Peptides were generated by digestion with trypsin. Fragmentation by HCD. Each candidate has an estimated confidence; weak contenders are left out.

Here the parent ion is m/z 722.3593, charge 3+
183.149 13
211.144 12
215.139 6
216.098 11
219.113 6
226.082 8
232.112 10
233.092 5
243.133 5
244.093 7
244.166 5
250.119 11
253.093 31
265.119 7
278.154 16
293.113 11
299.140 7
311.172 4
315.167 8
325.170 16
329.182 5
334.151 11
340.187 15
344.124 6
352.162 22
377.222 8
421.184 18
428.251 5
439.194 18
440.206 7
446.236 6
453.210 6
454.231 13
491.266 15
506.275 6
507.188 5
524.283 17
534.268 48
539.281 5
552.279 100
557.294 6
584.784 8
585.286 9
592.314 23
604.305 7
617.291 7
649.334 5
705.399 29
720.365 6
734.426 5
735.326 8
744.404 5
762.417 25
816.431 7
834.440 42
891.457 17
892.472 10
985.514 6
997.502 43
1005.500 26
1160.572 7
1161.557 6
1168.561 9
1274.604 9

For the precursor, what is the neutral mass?
2164.056 Da, which is the difference m/z − 1.00728 multiplied by 3.

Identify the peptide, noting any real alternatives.
HDVSLPLENYYELTNVMK (confidence 99%)

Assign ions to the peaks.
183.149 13 internal-LP-CO
211.144 12 internal-LP
215.139 6 internal-LT
216.098 11 internal-TN
219.113 6 unknown
226.082 8 internal-EN-H2O
232.112 10 unknown
233.092 5 unknown
243.133 5 internal-LE
244.093 7 internal-EN
244.166 5 unknown
250.119 11 unknown
253.093 31 b2
265.119 7 internal-YE-CO
278.154 16 y2
293.113 11 internal-YE
299.140 7 unknown
311.172 4 internal-LTN-H2O
315.167 8 internal-TNV
325.170 16 b6++
329.182 5 internal-LTN
334.151 11 b3-H2O
340.187 15 internal-PLE
344.124 6 unknown
352.162 22 b3
377.222 8 y3
421.184 18 b4-H2O
428.251 5 internal-LTNV
439.194 18 b4
440.206 7 unknown
446.236 6 b8++
453.210 6 unknown
454.231 13 internal-PLEN
491.266 15 y4
506.275 6 unknown
507.188 5 unknown
524.283 17 a5
534.268 48 b5-H2O
539.281 5 unknown
552.279 100 b5
557.294 6 unknown
584.784 8 b10++
585.286 9 b10++ M+1
592.314 23 y5
604.305 7 unknown
617.291 7 internal-PLENY
649.334 5 b6
705.399 29 y6
720.365 6 unknown
734.426 5 unknown
735.326 8 unknown
744.404 5 b7-H2O
762.417 25 b7
816.431 7 y7-H2O
834.440 42 y7
891.457 17 b8
892.472 10 unknown
985.514 6 unknown
997.502 43 y8
1005.500 26 b9
1160.572 7 y9
1161.557 6 unknown
1168.561 9 b10
1274.604 9 y10

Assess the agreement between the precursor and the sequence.
The m/z should be 722.3576 in theory, so the error is +2.3 ppm.

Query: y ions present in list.
y2, y3, y4, y5, y6, y7, y8, y9 and y10.

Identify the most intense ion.
At m/z 552.279 the ion is b5, which denotes the first 5 residues (HDVSL), charge 1+.

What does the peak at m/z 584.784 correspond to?
That peak, m/z 584.784, is b10++: the first 10 residues (HDVSLPLENY), charge 2+.